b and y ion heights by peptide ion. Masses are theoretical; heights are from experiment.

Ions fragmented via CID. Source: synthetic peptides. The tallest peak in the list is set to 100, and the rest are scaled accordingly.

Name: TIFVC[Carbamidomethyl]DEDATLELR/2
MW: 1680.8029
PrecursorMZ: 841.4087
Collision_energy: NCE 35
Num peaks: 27
288.203 13 y2+
362.207 18 b3+
417.246 21 y3+
461.276 12 b4+
530.330 18 y4+
531.259 3 y9++
611.274 19 y10++
621.307 6 b5+
631.377 23 y5+
660.809 6 y11++
702.414 14 y6+
734.343 100 y12++
736.333 8 b6+
790.885 1 y13++
817.441 23 y7+
865.376 3 b7+
946.484 13 y8+
980.403 7 b8+
1051.440 9 b9+
1061.511 37 y9+
1152.488 4 b10+
1221.542 89 y10+
1265.572 5 b11+
1320.610 33 y11+
1394.614 7 b12+
1467.678 17 y12+
1507.698 5 b13+

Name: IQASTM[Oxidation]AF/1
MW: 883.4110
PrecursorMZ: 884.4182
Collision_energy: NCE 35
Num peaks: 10
313.187 5 b3+
384.159 14 y3+
400.219 2 b4+
485.206 32 y4+
501.267 9 b5+
572.238 26 y5+
643.276 82 y6+
648.302 56 b6+
719.339 100 b7+
771.334 7 y7+

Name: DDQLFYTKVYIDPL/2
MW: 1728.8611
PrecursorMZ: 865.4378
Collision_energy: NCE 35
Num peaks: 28
344.182 55 y3+
359.120 4 b3+
457.266 10 y4+
472.204 7 b4+
555.777 3 b9++
556.305 1 y9++
619.272 16 b5+
620.329 29 y5+
629.840 2 y10++
637.309 7 b10++
686.382 4 y11++
693.851 4 b11++
719.397 14 y6+
750.411 5 y12++
751.364 16 b12++
782.336 17 b6+
799.891 9 b13++
847.492 35 y7+
883.383 11 b7+
948.540 21 y8+
1011.478 9 b8+
1110.547 39 b9+
1111.603 62 y9+
1258.672 17 y10+
1273.610 30 b10+
1371.756 3 y11+
1386.694 100 b11+
1501.721 85 b12+

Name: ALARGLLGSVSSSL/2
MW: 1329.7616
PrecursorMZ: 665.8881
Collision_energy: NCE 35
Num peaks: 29
219.134 11 y2+
256.166 2 b3+
306.166 7 y3+
393.198 18 y4+
412.267 7 b4+
420.259 2 b9++
469.288 10 b5+
492.266 16 y5+
513.309 18 b11++
538.309 22 y11++
556.825 10 b12++
573.828 19 y12++
579.298 8 y6+
582.372 81 b6+
600.341 26 b13++
630.370 5 y13++
636.320 40 y7+
695.456 77 b7+
749.404 27 y8+
752.478 17 b8+
839.510 29 b9+
862.488 2 y9+
919.509 6 y10+
938.578 100 b10+
1025.610 35 b11+
1075.611 2 y11+
1112.642 22 b12+
1146.648 4 y12+
1199.674 2 b13+

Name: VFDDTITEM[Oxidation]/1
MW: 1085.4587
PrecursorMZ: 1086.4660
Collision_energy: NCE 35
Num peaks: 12
362.171 3 b3+
396.144 10 y3+
477.198 20 b4+
509.228 12 y4+
578.246 15 b5+
610.275 10 y5+
691.330 79 b6+
725.302 5 y6+
792.377 24 b7+
840.329 9 y7+
921.420 100 b8+
987.398 2 y8+

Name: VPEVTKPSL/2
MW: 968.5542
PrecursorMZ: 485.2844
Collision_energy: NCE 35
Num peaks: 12
197.128 3 b2+
316.187 5 y3+
326.171 5 b3+
419.737 2 b8++
425.239 4 b4+
435.750 100 y8++
444.282 3 y4+
545.329 7 y5+
644.398 9 y6+
654.382 2 b6+
773.440 12 y7+
870.493 3 y8+

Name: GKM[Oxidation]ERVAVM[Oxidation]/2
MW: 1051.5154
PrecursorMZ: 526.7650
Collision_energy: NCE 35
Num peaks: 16
166.053 24 y1+
186.124 20 b2+
265.122 24 y2+
336.159 8 y3+
359.189 4 b6++
394.708 12 b7++
435.227 12 y4+
444.242 100 b8++
462.202 8 b4+
591.328 16 y5+
618.303 12 b5+
717.371 28 b6+
720.371 28 y6+
788.408 48 b7+
867.406 68 y7+
887.477 80 b8+

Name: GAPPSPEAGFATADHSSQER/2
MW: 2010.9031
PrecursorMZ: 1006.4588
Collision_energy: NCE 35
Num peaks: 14
743.343 7 y6+
801.861 5 y15++
845.377 2 y16++
858.370 1 y7+
893.903 1 y17++
929.407 1 y8+
942.430 100 y18++
982.463 1 b11+
1030.455 1 y9+
1101.492 2 y10+
1269.575 2 b14+
1305.582 2 y12+
1376.619 2 y13+
1602.714 2 y15+

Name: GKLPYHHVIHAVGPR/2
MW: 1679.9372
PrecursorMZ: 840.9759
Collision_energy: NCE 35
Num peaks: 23
329.193 3 y3+
428.262 2 y4+
493.288 3 y9++
499.299 7 y5+
559.324 2 b5+
561.818 15 y10++
636.358 11 y6+
643.349 2 y11++
691.876 100 y12++
696.383 10 b6+
748.418 28 y13++
749.442 22 y7+
833.442 2 b7+
848.510 14 y8+
932.510 6 b8+
985.569 36 y9+
1045.594 5 b9+
1122.628 13 y10+
1182.653 4 b10+
1253.690 2 b11+
1285.691 2 y11+
1352.759 5 b12+
1382.744 10 y12+

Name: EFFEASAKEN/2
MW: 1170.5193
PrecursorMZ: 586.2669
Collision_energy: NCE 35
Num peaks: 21
262.103 12 y2+
277.118 40 b2+
310.156 2 y6++
374.677 3 y7++
390.198 37 y3+
424.187 10 b3+
448.211 25 y8++
455.719 6 b8++
461.235 57 y4+
520.240 78 b9++
521.746 5 y9++
548.267 100 y5+
553.229 18 b4+
619.305 82 y6+
624.266 17 b5+
711.298 12 b6+
748.347 50 y7+
782.336 14 b7+
895.416 47 y8+
910.430 18 b8+
1039.473 42 b9+